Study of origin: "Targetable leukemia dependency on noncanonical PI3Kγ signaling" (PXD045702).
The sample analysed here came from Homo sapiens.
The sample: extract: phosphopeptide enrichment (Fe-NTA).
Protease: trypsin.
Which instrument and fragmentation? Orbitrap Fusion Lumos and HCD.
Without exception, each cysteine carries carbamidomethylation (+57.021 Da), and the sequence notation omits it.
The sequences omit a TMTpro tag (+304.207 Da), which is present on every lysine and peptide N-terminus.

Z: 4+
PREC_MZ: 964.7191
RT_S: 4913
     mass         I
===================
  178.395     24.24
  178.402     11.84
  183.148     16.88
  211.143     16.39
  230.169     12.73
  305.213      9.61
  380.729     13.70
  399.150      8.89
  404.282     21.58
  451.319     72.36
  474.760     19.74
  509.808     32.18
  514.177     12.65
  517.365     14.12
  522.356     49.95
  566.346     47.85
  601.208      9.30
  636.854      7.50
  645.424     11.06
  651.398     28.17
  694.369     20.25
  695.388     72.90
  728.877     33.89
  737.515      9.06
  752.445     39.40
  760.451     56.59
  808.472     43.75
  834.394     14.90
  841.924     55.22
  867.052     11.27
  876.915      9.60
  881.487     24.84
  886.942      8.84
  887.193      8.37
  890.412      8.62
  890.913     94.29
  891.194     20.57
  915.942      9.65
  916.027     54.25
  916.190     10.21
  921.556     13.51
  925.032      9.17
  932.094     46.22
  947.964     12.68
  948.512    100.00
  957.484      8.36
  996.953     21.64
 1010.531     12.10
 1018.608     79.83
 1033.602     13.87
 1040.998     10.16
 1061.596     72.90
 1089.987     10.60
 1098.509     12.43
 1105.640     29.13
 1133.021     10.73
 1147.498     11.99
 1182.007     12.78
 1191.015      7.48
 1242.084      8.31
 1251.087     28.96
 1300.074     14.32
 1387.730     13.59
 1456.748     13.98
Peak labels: 183.148 (int. PL-CO), 211.143 (int. PL), 305.213 (tag ion), 399.150 (int. EPDG), 451.319 (y1), 509.808 (y6 2+), 514.177 (int. PDGED), 566.346 (y2), 601.208 (int. PDGEDS), 636.854 (b6 2+), 694.369 (b7 2+), 695.388 (y3), 728.877 (b8-H3PO4 2+), 737.515 (b1), 808.472 (y4), 841.924 (b10-H3PO4 2+), 890.913 (b10 2+), 921.556 (y5), 947.964 (b12-H3PO4 2+), 996.953 (b12 2+), 1018.608 (y6), 1040.998 (b14-H3PO4 2+), 1089.987 (b14 2+), 1098.509 (b15-H3PO4 2+), 1105.640 (y7), 1147.498 (b15 2+), 1182.007 (b16-H2O 2+), 1191.015 (b16 2+), 1387.730 (b7), 1456.748 (b8-H3PO4)
ID: KGFNGCDS[+79.9663]PEPDGEDSLEQSPLLEDK
ID confidence: 99%
Chemical formula: C143[13C]21H259N34[15N]6O61PS | Calculated monoisotopic mass: 3854.8379 Da | Protein match: Myocyte-specific enhancer factor 2D (MEF2D, Q14814) | Taxon: Homo sapiens | Precursor neutral mass: 3854.847 Da | Order taken from the database: G2-C6, S8-E10, P11-D12, G13-E14, L17-Q19